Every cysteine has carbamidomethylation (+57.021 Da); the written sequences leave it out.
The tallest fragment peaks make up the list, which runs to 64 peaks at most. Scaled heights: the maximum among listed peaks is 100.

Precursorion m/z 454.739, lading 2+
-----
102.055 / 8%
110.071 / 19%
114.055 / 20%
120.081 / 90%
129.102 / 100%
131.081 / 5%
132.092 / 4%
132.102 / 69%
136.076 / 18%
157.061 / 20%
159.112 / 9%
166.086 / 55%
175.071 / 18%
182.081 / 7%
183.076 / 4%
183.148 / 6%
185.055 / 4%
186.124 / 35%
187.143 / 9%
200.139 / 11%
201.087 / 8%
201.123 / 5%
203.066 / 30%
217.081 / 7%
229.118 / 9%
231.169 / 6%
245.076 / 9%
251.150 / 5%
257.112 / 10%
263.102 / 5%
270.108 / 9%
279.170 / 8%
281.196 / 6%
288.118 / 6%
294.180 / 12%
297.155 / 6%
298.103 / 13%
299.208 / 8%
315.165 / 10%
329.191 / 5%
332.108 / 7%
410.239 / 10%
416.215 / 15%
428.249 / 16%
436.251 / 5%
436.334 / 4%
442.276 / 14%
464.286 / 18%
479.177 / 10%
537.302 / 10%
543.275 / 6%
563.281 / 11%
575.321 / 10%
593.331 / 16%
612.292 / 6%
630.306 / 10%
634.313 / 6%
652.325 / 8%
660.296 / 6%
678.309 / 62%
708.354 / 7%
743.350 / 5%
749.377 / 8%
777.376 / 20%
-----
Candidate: KATDFDVL
Probability correct: 0.98
Modified residues: none
Bonds covered: 5 of 7
Measured neutral mass: 907.463 Da
Peak identities: y1 132.102, y2 231.169, b2 200.139, b4 416.215, b5 563.281, b6 678.309, b7 777.376, b6-18 660.296, a7 749.377, int ATD-18 270.108, int ATD 288.118, int TDFD 479.177, imm(F) 120.081

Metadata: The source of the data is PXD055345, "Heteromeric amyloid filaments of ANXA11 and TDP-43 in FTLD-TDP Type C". Species of origin: Homo sapiens. Protease used: chymotrypsin. Acquired on Q Exactive Plus with HCD.